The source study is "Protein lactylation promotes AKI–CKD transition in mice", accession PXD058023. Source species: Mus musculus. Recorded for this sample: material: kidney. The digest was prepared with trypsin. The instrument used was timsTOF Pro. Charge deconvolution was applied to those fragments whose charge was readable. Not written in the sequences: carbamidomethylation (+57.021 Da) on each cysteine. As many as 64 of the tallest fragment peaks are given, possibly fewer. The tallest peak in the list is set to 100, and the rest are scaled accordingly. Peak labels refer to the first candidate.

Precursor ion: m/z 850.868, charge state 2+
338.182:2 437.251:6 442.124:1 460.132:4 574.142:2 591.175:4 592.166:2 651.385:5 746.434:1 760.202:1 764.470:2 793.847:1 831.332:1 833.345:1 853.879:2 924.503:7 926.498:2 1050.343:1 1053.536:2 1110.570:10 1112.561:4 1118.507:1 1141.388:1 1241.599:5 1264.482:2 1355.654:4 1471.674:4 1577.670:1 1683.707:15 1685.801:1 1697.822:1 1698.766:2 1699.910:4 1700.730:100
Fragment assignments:
338.182  y2
437.251  y3
651.385  y4
764.470  y5
924.503  y6
1053.536  y7
1110.570  y8
1241.599  y9
1355.654  y10
460.132  b4
591.175  b5
1050.343  b9
1264.482  b10
442.124  b4-H2O
574.142  b5-NH3
760.202  b7-NH3
1700.730  precursor
Possible sequences:
1. DDDNMGECLK[hydroxyisobutyryl]VYR - very likely
Matched intensity: 77%
Cleavages seen: 9 of 12
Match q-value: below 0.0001